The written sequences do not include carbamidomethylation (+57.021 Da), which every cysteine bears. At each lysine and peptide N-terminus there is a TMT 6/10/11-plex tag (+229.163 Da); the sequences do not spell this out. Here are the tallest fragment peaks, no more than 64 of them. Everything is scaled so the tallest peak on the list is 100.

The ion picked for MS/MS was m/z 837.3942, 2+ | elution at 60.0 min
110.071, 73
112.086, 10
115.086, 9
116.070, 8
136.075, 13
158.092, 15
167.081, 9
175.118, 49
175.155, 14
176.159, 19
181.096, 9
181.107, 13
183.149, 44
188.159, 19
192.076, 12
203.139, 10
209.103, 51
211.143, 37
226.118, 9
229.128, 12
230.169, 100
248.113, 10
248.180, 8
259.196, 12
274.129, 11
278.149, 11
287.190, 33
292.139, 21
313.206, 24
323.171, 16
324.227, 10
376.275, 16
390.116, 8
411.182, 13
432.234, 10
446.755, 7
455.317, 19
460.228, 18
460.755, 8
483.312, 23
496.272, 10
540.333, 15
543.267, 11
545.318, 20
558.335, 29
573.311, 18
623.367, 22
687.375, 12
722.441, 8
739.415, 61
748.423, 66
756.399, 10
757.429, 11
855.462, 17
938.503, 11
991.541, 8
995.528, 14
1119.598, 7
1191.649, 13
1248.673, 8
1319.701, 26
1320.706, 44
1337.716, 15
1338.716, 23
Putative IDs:
  GPVGT[Phospho]VS[Phospho]EAQLAR | 99%
Mods: phosphorylation on T5 and phosphorylation on S7
Chemical formula: C62[13C]4H115N18[15N]O27P2
Monoisotopic mass: 1672.7790 Da
Precursor error: -3.1 ppm
Intensity explained: 30%
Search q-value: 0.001
Protein match: Myoferlin (MYOF, Q9NZM1)
Organism: Homo sapiens
Observed mass: 1672.774 Da
Stretches of unproven order: P2-V3, T5-S7, A9-A12
Fragment annotation: R-NH3 immonium 112.086; y1-NH3 158.092; y1 175.118; y2-NH3 229.128; cleaved tag 230.169; a1 259.196; b1 287.190; a3 455.317; b3 483.312; b4 540.333; y5 558.335; b5-H3PO4 623.367; y6 687.375; b6-H3PO4 722.441; y7-H3PO4 756.399; y8-H3PO4 855.462

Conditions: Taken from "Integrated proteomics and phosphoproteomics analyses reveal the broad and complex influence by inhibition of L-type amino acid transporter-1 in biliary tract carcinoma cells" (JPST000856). Organism: Homo sapiens. Conditions of this sample: strain: KKU-100; material: biliary tract cancer cells; extract: IMAC phosphopeptide enrichment. Digestion was done with trypsin. Instrument of acquisition: Q Exactive.